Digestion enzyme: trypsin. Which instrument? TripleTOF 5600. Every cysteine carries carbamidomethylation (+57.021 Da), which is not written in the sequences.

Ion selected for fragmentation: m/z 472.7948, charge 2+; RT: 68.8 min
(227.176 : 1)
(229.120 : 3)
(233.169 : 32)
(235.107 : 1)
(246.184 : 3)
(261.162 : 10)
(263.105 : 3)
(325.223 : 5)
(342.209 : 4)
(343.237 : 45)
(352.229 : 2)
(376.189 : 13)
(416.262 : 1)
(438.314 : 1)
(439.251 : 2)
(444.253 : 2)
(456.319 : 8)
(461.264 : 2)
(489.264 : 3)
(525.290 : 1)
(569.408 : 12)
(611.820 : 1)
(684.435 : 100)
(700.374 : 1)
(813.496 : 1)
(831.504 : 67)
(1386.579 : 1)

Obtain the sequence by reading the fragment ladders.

With a charge of 2+, the precursor at m/z 472.7948 amounts to 943.575 Da as a neutral molecule.

Beginning at water plus a proton (19.018), read the y ions from the C-terminus:
y2 246.184: +227.166 = a gap that could be K + V
y3 343.237: +97.053 = P
y4 456.319: +113.082 = L/I
y5 569.408: +113.089 = L/I
y6 684.435: +115.027 = D
y7 831.504: +147.069 = F
The whole peptide (MH+) lies 113.08 above the last y ion, matching L/I

b ions read from the N-terminal end; the starting point is a proton (1.007):
b2 261.162: +260.155 = a gap that could be F + L/I
b3 376.189: +115.027 = D

So far the sequence reads LFDLLP[227.166], with masses in place of the unread parts. Each L may be isoleucine.

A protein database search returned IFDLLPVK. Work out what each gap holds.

Gap 227.166 -> VK (227.163)
Total: 943.574 Da calculated, 943.575 Da from the precursor.

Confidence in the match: 99%
Matched peaks:
684.435: y6
831.504: y7
343.237: y3
233.169: a2
376.189: b3
569.408: y5
261.162: b2
456.319: y4
229.120: DL internal
263.105: FD internal
246.184: y2
416.262: y7^2+
438.314: y4-18
227.176: LL internal
813.496: y7-18